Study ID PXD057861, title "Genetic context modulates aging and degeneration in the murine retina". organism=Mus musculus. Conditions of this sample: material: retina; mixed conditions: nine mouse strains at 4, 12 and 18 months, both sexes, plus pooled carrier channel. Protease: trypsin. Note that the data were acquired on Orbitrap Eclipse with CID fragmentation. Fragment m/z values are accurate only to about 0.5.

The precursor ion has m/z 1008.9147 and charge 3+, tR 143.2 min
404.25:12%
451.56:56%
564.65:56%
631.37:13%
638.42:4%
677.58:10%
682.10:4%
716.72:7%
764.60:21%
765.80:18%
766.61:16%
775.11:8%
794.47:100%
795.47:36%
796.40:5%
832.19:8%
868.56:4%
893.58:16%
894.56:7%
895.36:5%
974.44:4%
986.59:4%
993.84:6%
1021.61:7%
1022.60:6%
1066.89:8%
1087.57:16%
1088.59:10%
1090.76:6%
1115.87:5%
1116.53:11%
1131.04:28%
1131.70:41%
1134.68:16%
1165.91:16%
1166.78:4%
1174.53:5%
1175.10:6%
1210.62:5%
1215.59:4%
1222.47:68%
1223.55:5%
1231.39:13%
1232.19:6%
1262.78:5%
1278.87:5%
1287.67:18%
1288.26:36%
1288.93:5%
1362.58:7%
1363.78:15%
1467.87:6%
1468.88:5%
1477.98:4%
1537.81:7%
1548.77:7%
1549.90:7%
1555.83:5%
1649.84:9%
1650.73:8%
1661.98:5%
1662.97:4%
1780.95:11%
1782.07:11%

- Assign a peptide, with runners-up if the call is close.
  [+304.2071]-VQVYPPVGAM[+15.9949]SVLTQLQESLLK[+304.2071], 0.99

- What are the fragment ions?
  404.25: b1
451.56: y1
631.37: b3
677.58: y3
764.60: y4
775.11: b12++
794.47: b4
795.47: b4 M+1
832.19: y12++
893.58: y5
894.56: y5 M+1
1021.61: y6
1066.89: b17++
1087.57: b7
1088.59: b7 M+1
1131.04: b18++
1134.68: y7
1165.91: b19-H2O++
1174.53: b19++
1215.59: b9
1222.47: b20-H2O++
1231.39: b20++
1262.78: y8
1278.87: b21-H2O++
1287.67: b21++
1363.78: y9
1548.77: b12
1549.90: b12 M+1
1661.98: b13

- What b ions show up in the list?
  b1, b3, b4, b7, b9, b12, b13, b17, b18, b19, b20 and b21.

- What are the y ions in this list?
  y1, y3, y4, y5, y6, y7, y8, y9 and y12.

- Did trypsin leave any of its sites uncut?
  None present.